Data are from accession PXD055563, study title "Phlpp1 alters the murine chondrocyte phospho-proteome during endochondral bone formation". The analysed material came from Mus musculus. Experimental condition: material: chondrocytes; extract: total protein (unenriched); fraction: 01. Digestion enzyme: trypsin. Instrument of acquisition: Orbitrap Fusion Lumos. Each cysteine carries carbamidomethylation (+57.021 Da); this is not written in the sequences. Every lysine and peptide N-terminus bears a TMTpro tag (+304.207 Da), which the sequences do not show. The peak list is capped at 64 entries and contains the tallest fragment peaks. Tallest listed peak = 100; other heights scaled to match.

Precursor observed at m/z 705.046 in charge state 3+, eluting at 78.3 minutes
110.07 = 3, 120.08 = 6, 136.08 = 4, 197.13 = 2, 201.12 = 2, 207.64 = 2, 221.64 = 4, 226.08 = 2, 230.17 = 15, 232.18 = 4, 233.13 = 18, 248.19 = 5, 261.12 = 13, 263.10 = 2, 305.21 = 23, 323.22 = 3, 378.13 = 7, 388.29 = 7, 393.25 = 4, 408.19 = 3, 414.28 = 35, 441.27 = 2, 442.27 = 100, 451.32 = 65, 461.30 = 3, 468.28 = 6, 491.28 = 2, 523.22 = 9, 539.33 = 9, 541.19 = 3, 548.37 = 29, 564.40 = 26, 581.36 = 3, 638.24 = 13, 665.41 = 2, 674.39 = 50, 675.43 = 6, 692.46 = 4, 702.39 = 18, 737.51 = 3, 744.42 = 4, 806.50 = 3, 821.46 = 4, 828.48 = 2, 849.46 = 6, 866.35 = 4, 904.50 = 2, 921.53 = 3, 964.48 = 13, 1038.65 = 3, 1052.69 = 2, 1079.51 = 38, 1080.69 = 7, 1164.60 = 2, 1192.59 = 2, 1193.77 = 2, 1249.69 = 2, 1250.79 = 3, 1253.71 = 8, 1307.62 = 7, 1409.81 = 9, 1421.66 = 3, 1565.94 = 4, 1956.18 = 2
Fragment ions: b1 = 442.27; y1 = 451.32; a3 = 674.39; b6 = 1079.51; a1 = 414.28; y2 = 564.40; tag ion = 305.21; b3 = 702.39; internal PY-CO = 233.13; internal PYFDD = 638.24; b5 = 964.48; internal PY = 261.12; b2 = 539.33; internal PYFD = 523.22; b8 = 1307.62; internal FDD = 378.13; b4 = 849.46; y3-NH3 = 675.43; immonium F = 120.08; immonium Y = 136.08; y3 = 692.46; a4 = 821.46; b1²⁺ = 221.64; immonium H = 110.07; b9 = 1421.66; y5 = 921.53; internal PYF = 408.19; y4 = 806.50; internal YFDD = 541.19; y5-NH3 = 904.50; a7 = 1164.60; internal FD = 263.10; b7 = 1192.59
Best hit: HPYFDDLDNQIK (prob. 99%)
Intensity explained: 77%
Cleavages seen: 11 of 11
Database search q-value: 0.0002
Observed mass: 2112.116 Da